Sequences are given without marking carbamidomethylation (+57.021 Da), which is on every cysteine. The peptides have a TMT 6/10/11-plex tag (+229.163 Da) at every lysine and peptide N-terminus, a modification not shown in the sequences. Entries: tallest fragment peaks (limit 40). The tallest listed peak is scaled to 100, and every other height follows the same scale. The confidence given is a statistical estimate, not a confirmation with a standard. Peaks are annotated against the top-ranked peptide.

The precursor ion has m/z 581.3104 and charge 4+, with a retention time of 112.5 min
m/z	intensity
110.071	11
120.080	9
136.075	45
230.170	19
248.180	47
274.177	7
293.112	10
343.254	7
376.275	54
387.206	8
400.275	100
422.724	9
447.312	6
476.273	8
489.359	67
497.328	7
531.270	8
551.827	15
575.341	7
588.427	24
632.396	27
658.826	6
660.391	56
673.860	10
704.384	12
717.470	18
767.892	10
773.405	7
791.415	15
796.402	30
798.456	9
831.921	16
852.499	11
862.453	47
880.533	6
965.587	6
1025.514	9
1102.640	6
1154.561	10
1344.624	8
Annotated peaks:
376.275	y1 +K
852.499	y5
965.587	y6 +L
1102.640	y7 +H
551.827	y7²⁺
673.860	y9²⁺ +ED
767.892	y11²⁺ +GM
796.402	y12²⁺ +G
531.270	y12³⁺
831.921	y13²⁺ +A
343.254	b1 +L
400.275	b2 +G
497.328	b3 +P
660.391	b4 +Y
632.396	a4
110.071	immonium H
120.080	immonium F
136.075	immonium Y
230.170	whole tag
Suggested sequence: LGPYAGGMEDHLSFLEK [0.95]
Mods: only the fixed ones | Precursor error: -0.3 ppm | Matched intensity: 57% | Bond coverage: 11 of 16 | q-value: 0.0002 | Source protein: Apolipoprotein A-IV (APOA4, M3W955) | Protein's organism: Felis catus | Measured neutral mass: 2321.212 Da | Stretches of unproven order: G7-M8, E9-D10, S13-E16

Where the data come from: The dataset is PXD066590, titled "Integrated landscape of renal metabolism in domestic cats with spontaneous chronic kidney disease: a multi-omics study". Taxon: Felis catus. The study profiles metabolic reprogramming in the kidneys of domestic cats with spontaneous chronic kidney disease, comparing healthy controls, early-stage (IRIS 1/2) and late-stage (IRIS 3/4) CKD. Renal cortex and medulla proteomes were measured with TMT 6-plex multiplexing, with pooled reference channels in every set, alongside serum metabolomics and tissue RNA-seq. Conditions of this sample: material: kidney medulla. Protease for the digest: trypsin. Measured on Orbitrap Fusion Lumos.